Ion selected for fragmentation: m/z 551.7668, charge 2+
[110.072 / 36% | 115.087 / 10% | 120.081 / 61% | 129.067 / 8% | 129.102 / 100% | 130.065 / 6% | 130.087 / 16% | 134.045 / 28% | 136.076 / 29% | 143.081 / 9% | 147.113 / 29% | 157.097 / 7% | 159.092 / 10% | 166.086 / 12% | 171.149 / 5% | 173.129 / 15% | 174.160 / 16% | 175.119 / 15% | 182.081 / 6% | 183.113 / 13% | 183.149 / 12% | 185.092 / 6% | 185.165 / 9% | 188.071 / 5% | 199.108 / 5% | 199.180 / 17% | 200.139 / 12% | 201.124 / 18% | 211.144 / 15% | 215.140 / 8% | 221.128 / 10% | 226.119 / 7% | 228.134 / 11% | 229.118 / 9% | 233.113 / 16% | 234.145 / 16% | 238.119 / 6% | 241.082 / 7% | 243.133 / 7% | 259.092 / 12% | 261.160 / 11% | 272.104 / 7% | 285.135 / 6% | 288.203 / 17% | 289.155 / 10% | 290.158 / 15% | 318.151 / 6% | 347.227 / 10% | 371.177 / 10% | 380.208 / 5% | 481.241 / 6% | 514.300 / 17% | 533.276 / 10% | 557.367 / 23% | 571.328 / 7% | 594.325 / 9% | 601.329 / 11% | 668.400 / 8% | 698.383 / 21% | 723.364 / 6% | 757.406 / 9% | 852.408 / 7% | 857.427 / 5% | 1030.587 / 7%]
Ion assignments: 134.045 = y1, 233.113 = y2, 143.081 = b2, 226.119 = b3-H2O, 481.241 = b6-H2O, 594.325 = b7-H2O, 723.364 = b8-H2O, 852.408 = b9-H2O, 115.087 = a2
Putative peptide: AATGPTIEEVD
Estimated confidence: 70%
Competing matches: something unlisted, 30%

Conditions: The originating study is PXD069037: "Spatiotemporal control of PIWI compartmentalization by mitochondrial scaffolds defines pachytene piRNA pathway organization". Organism: Mus musculus. Testis lysates immunoprecipitated with anti-ASZ1 or rabbit IgG on Protein A agarose; SDS elution, SP3 trypsin digestion; C18 PepMap 35-min gradient; Q Exactive HF-X, top-10 HCD DDA. Recorded for this sample: material: testis; genotype: wild type; time: adult; extract: immunoprecipitate. Proteins were proteolysed with trypsin. These are deconvoluted peaks, so an ion of higher charge, the precursor included, can appear at its 1+ m/z.